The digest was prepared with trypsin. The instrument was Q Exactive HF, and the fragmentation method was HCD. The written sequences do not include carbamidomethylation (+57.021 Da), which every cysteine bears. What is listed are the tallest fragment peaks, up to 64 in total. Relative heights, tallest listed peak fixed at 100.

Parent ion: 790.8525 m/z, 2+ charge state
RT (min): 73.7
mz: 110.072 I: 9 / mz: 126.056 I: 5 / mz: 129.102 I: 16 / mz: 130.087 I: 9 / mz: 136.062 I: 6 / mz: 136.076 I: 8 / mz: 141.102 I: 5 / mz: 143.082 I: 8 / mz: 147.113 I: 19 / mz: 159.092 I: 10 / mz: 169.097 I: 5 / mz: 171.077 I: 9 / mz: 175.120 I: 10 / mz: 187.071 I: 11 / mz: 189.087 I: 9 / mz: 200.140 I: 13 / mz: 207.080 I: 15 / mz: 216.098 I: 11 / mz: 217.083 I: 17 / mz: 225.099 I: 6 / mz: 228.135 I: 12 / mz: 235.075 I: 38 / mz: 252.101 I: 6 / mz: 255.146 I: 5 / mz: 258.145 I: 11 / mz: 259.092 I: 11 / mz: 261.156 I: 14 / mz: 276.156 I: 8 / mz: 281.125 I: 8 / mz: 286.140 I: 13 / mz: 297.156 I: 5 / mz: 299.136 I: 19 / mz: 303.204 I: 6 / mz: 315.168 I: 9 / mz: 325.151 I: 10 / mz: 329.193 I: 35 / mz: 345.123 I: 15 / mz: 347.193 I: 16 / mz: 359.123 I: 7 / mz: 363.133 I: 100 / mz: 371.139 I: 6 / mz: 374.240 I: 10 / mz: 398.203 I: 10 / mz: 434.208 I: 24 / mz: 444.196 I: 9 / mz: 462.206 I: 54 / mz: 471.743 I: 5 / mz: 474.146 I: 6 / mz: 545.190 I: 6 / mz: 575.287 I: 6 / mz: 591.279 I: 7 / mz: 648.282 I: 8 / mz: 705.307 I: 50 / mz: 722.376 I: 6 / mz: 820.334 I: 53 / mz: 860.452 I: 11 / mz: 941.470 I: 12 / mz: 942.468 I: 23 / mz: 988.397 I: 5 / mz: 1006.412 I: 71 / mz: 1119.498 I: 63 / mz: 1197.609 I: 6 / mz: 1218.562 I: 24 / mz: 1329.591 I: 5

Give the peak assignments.
147.113: y1 +K | 276.156: y2 +E | 347.193: y3 +A | 648.282: y6 +GED | 705.307: y7 +G | 820.334: y8 +D | 1006.412: y9 +W | 1218.562: y11 +VL | 235.075: b2 +M(ox)S | 363.133: b3 +Q | 462.206: b4 +V | 575.287: b5 +L | 129.102: y1-H2O | 130.087: y1-NH3 | 258.145: y2-H2O | 988.397: y9-H2O | 1329.591: y12-NH3 | 171.077: b2-CH4SO | 299.136: b3-CH4SO | 345.123: b3-H2O | 398.203: b4-CH4SO | 444.196: b4-H2O | 207.080: a2 | 434.208: a4 | 187.071: internal GE | 200.140: internal QV-CO | 216.098: internal SQ | 228.135: internal QV | 297.156: internal SQV-H2O | 315.168: internal SQV | 359.123: internal DGGE | 159.092: immonium W

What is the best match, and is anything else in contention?
M(ox)SQVLWDGGEDAEK
Chance of being right: 99%

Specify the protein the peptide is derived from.
Dehydrogenase/reductase SDR family member 4 (dhrs-4, G5EGA6, Caenorhabditis elegans), residues 198 to 211.

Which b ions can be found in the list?
b2, b3, b4 and b5.

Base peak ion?
m/z 363.133 is due to b3, that is, the first 3 residues (MSQ), charge 1+.